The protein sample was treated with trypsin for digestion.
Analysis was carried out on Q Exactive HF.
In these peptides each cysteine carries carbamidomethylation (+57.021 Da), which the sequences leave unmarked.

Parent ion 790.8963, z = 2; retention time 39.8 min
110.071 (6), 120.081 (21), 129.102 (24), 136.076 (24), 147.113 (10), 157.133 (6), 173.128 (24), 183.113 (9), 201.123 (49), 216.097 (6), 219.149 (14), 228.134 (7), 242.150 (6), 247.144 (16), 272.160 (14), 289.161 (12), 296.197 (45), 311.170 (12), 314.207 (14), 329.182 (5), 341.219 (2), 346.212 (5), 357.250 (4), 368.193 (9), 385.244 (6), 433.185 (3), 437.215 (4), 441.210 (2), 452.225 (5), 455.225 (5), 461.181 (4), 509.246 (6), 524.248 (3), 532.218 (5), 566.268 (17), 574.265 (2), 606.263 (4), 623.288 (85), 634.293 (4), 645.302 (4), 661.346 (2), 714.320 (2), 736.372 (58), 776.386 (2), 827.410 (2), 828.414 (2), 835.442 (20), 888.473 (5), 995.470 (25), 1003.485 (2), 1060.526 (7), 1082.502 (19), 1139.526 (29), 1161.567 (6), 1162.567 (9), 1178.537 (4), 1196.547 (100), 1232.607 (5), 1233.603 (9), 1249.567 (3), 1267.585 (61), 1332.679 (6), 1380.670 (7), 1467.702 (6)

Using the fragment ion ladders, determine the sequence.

The precursor ion (m/z 790.8963, charge 2+) has a neutral mass of 1579.778 Da.

y-ion ladder, read starting at the C-terminus, from H2O plus a proton (19.018):
y ion 289.161: +270.143 = tentatively N + R, order unknown
y ion 452.225: +163.064 = Y
y ion 509.246: +57.021 = G
y ion 566.268: +57.022 = G
y ion 623.288: +57.020 = G
y ion 736.372: +113.084 = L/I
y ion 835.442: +99.070 = V
y ion 995.470: +160.028 = C(+57.02)
y ion 1082.502: +87.032 = S
y ion 1139.526: +57.024 = G
y ion 1196.547: +57.021 = G
y ion 1267.585: +71.038 = A
y ion 1380.670: +113.085 = L/I
y ion 1467.702: +87.032 = S
Subtract the last y ion from the whole peptide (MH+): 113.08 = L/I

b ladder as read from the N-terminus, with a proton (1.007) as the base:
b2 201.123: +200.116 = tentatively L/I + S, or T + V, order unknown
b3 314.207: +113.084 = L/I
b4 385.244: +71.037 = A

Result: LSLAGGSCVLGGGY[gap 270.143], incomplete where a mass is shown. L is written for L/I.

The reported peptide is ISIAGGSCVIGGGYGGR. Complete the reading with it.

- GGR: calculated 270.144, observed 270.143
Total: 1579.778 Da calculated, 1579.778 Da from the precursor.

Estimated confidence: 99%
Peak identities: {"y3+": 289.161, "y4+": 452.225, "y5+": 509.246, "y6+": 566.268, "y7+": 623.288, "y8+": 736.372, "y9+": 835.442, "y10+": 995.470, "y11+": 1082.502, "y12+": 1139.526, "y13+": 1196.547, "y14+": 1267.585, "y14++": 634.293, "y15+": 1380.670, "y16+": 1467.702, "b2+": 201.123, "b3+": 314.207, "b4+": 385.244, "y7-NH3+": 606.263, "y13-H2O+": 1178.537, "y14-H2O+": 1249.567, "b2-H2O+": 183.113, "b3-H2O+": 296.197, "b9-H2O+": 827.410, "a2+": 173.128, "a4+": 357.250, "int IGG": 228.134, "int IAG": 242.150, "int SIA": 272.160, "int SIAG": 329.182, "imm. Y": 136.076}